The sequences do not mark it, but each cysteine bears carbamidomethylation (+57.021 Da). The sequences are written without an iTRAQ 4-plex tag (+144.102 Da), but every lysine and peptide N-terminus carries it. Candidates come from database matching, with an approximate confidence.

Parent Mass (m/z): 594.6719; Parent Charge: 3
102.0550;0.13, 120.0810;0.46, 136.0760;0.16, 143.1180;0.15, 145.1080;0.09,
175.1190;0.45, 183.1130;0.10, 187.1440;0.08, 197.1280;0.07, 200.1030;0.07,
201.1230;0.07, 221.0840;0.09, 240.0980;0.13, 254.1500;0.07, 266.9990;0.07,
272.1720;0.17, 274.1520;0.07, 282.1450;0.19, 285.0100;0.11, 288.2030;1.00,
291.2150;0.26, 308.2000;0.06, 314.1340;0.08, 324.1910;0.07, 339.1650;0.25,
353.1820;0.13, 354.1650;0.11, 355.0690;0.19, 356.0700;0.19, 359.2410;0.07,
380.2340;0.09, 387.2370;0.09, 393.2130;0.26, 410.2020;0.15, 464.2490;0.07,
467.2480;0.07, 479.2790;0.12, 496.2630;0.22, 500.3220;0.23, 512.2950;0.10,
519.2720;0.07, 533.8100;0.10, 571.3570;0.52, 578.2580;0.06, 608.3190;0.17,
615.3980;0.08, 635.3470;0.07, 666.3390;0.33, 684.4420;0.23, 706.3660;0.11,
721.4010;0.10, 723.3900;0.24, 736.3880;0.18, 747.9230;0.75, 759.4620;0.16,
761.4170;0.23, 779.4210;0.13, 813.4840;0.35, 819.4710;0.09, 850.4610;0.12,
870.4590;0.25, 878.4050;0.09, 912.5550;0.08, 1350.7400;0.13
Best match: ELLALEVFQVSHPR
Confidence in the match: 0.99
Competing matches: none
Molecular formula: C79[13C]3H132N21[15N]O22
Calculated mass: 1780.9958 Da
Precursor mass error: -1.1 ppm
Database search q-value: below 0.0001
Residues the ladder does not order: Q9-V10, S11-H12
Ions assigned: y1 175.1190; y2 272.1720; y4 496.2630; y6 723.3900; y7 870.4590; b1 274.1520; b2 387.2370; b3 500.3220; b4 571.3570; b5 684.4420; b6 813.4840; b7 912.5550; y6-NH3 706.3660; a2 359.2410; Imm-E 102.0550; Imm-F 120.0810; intact tag 145.1080

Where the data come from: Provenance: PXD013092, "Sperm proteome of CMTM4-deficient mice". Source organism: Mus musculus. Recorded for this sample: material: sperm; itraq mix: Cmtm4 knockout and wild type. The enzyme used for digestion was trypsin. For these measurements the instrument was Q Exactive.